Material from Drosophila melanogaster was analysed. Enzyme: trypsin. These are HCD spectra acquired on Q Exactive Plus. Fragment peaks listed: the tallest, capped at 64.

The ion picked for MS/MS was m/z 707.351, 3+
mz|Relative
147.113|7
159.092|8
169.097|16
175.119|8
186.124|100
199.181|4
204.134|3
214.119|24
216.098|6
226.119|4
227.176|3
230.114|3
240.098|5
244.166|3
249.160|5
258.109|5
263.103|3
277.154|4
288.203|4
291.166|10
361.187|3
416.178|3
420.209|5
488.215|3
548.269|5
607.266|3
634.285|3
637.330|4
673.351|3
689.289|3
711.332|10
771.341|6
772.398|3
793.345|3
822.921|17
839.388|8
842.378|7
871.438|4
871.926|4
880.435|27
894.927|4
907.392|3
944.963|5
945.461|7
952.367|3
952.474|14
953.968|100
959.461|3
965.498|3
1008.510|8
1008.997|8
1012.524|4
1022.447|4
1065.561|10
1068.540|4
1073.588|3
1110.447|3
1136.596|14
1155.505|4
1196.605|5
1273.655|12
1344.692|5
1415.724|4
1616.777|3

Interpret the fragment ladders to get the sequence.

For precursor m/z 707.351 and charge 3+: neutral mass 2119.031 Da.

From the C-terminus, the y series, with water plus one proton (19.018) as its origin:
y1 147.113: +128.095 = K
y2 204.134: +57.021 = G
y3 291.166: +87.032 = S
y4 420.209: +129.043 = E
y5 548.269: +128.060 = Q
y6 711.332: +163.063 = Y
y7 839.388: +128.056 = Q
y8 952.474: +113.086 = L/I
y9 1065.561: +113.087 = L/I
y10 1136.596: +71.035 = A
y11 1273.655: +137.059 = H
y12 1344.692: +71.037 = A
y13 1415.724: +71.032 = A
From the last y ion to the intact peptide (MH+): 704.31 = an unread stretch

Reading from the N-terminal end, the b series starts at a proton (1.007):
b2 214.119: +213.112 = a gap that could be G + R, or N + V
b3 361.187: +147.068 = F

Given the precursor mass, the b ion at 361.187 and the y ion at 1415.724 break bonds that are 344.13 apart: an unread stretch

Partial sequence: [213.112 Da]F[344.13 Da]AAHALLQYQESGK. L stands for leucine or isoleucine, which have the same mass.

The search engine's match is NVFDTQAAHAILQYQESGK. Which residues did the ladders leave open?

Gap 213.112 -> NV (213.111)
Gap 344.13 -> DTQ (344.133)
Peptide mass: 2119.033 Da (calculated).

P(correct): 0.99
Fragment assignments: 147.113 y1, 204.134 y2, 291.166 y3, 420.209 y4, 548.269 y5, 711.332 y6, 839.388 y7, 952.474 y8, 1065.561 y9, 1136.596 y10, 1273.655 y11, 637.330 y11++, 1344.692 y12, 1415.724 y13, 772.398 y14++, 822.921 y15++, 880.435 y16++, 953.968 y17++, 214.119 b2, 361.187 b3, 871.926 y16-NH3++, 944.963 y17-H2O++, 945.461 y17-NH3++, 186.124 a2, 199.181 int. IL-CO, 227.176 int. IL, 230.114 int. TQ, 240.098 int. QE-H2O, 258.109 int. QE, 263.103 int. FD, 416.178 int. DTQA